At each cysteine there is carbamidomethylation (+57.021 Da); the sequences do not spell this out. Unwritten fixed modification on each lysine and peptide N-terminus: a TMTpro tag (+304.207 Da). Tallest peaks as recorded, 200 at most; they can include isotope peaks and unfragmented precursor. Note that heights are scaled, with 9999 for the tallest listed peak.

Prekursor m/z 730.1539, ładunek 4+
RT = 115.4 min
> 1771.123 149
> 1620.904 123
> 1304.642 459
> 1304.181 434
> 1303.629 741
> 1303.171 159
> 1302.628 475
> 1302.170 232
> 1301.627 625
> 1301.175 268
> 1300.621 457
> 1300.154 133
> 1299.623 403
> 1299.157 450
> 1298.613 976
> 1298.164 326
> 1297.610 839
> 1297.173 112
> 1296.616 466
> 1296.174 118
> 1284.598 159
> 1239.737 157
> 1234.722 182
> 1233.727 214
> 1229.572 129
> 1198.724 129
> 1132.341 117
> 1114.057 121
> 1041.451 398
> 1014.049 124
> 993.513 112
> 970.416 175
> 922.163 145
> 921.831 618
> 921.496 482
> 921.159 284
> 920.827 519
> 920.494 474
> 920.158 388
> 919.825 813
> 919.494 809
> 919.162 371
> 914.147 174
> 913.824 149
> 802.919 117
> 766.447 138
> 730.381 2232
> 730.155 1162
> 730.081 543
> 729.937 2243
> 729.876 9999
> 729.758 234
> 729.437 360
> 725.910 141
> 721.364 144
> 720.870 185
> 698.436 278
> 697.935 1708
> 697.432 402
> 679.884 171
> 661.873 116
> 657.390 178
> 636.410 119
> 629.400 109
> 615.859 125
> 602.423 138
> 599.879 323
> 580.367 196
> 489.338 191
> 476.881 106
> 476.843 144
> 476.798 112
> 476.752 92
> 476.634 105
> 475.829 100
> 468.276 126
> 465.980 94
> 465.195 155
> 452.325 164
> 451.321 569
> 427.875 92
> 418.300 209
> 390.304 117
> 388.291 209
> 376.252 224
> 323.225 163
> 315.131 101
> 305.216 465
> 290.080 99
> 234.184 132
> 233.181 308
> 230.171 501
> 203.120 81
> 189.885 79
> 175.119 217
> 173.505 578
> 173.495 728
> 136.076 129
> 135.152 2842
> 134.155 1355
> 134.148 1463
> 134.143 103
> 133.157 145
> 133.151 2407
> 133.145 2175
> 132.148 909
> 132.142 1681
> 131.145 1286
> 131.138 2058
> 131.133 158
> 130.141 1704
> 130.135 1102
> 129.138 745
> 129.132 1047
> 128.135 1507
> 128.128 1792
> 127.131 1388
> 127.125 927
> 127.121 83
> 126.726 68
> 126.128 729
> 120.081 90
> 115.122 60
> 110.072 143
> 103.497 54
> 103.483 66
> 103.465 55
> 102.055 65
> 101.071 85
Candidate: YKENSQMDDKWEK (prob. 90%)
Modifications: only the fixed ones
Calculated monoisotopic mass: 2916.5798 Da
Mass error: +2.3 ppm
Explained intensity: 45%
Species: Mus musculus
Observed mass: 2916.586 Da
Annotated peaks:
y(1) 451.32
y(2) 580.37
y(3) 766.45
y(4)^2+ 599.88
y(5)^2+ 657.39
b(1) 468.28
b(5)^2+ 615.86
b(6)^2+ 679.88
b(8)^2+ 802.92
parent-NH3^4+ 725.91
parent^4+ 730.16
imm Q 101.07
imm E 102.06
imm Y 136.08
tag ion 305.22
reporter ion 126.13
reporter ion 127.12
reporter ion 127.13
reporter ion 127.13
reporter ion 128.13
reporter ion 128.14
reporter ion 129.13
reporter ion 129.14
reporter ion 130.14
reporter ion 130.14
reporter ion 131.13
reporter ion 131.14
reporter ion 131.15
reporter ion 132.14
reporter ion 132.15
reporter ion 133.15
reporter ion 133.15
reporter ion 133.16
reporter ion 134.14
reporter ion 134.15
reporter ion 134.16
reporter ion 135.15
y(1) 13C 452.33

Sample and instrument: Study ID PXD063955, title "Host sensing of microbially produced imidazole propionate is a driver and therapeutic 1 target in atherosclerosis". The material is from Mus musculus. Protein cleavage by trypsin. The instrument in this experiment was Orbitrap Fusion; ions were fragmented by HCD.